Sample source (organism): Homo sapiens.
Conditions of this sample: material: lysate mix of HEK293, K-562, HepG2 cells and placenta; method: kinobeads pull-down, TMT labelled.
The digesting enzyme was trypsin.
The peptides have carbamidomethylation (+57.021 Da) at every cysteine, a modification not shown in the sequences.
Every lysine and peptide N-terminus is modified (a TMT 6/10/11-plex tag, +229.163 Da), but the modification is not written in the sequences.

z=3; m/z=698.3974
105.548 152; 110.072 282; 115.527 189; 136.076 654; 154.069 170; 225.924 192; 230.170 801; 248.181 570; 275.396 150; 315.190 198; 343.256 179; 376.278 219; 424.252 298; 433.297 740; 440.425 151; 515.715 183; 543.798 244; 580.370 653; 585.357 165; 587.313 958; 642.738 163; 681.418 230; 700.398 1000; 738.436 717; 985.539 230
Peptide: GHYILGDTLGVGTFGK
P(correct): 0.99
Error: -0.9 ppm
Share of listed intensity explained: 74%
Species: Homo sapiens
Peptide ends: one end was not made by the enzyme
Order not shown by the fragments: G1-H2, L5-D7, L9-V11
Peaks accounted for: 110.072: Imm-H; 136.076: Imm-Y; 230.170: tag ion; 376.278: y1; 424.252: b2; 433.297: y2; 543.798: b8²⁺; 580.370: y3; 587.313: b3; 681.418: y4; 700.398: b4; 738.436: y5; 985.539: b7